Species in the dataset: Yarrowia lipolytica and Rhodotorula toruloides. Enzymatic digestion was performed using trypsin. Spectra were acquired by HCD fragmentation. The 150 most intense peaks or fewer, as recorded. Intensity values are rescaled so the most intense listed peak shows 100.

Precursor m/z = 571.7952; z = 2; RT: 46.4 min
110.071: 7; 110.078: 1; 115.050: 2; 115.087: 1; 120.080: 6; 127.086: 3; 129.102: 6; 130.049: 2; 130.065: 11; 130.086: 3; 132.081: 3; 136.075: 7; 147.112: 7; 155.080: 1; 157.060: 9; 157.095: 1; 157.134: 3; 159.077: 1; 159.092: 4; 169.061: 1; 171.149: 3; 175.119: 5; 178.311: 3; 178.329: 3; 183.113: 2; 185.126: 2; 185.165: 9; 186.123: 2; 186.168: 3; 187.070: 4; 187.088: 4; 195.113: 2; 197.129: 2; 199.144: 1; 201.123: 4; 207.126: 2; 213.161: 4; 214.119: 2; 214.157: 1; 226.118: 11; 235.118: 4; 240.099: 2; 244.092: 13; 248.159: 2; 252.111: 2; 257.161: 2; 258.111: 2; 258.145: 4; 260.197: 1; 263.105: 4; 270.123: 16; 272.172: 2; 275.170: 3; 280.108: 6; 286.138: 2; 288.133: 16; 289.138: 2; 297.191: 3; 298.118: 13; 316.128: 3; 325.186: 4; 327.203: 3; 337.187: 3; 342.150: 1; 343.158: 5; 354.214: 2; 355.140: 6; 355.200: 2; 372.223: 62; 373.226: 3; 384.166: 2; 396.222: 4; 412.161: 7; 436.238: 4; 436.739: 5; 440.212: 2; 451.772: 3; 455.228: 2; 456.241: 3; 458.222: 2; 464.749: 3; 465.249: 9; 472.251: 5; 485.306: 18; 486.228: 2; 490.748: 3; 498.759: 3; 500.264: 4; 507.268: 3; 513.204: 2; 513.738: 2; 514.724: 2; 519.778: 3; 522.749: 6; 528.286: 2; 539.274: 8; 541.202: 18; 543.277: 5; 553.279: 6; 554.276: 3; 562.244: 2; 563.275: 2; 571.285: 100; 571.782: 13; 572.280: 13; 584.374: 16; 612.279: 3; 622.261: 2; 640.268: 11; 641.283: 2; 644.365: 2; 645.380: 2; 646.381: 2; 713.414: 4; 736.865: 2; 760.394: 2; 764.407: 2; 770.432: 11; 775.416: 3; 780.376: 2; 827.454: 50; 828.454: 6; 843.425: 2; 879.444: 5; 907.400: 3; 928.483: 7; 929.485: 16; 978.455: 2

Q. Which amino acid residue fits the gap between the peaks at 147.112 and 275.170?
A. Taking the difference yields 128.058, in agreement with glutamine (Q), residue mass 128.059.

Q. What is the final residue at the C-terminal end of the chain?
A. Lysine (K)

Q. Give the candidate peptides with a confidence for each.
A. EWGGEVLPQK (prob. 99%)

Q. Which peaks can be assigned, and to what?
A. 372.223 (y3) | 827.454 (y8) | 541.202 (b5-H2O) | 485.306 (y4) | 288.133 (a2) | 584.374 (y5) | 244.092 (internal GGE) | 298.118 (b2-H2O) | 770.432 (y7) | 640.268 (b6-H2O) | 226.118 (internal PQ) | 147.112 (y1) | 412.161 (b4-H2O) | 355.140 (b3-H2O) | 828.454 (y8 M+1) | 129.102 (y1-H2O) | 343.158 (internal GGEV) | 187.070 (internal GE) | 258.145 (y2-NH3) | 713.414 (y6) | 159.092 (immonium W) | 498.759 (y9-NH3²⁺) | 130.086 (y1-NH3) | 316.128 (b2) | 275.170 (y2) | 507.268 (y9²⁺) | 373.226 (y3 M+1) | 563.275 (parent-NH3²⁺) | 354.214 (y3-H2O) | 115.050 (internal GG) | 286.138 (internal GEV) | 978.455 (b9-H2O) | 355.200 (y3-NH3) | 257.161 (y2-H2O) | 289.138 (a2 M+1) | 169.061 (internal GE-H2O)

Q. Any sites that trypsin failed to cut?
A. Count: 0.

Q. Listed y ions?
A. y1, y2, y3, y4, y5, y6, y7, y8 and y9.

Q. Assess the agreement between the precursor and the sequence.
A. The theoretical m/z is 571.7957, which gives an error of -0.8 ppm.

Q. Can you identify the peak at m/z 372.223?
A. m/z 372.223 is assigned as y3, that is, the last 3 residues (PQK), charge 1+.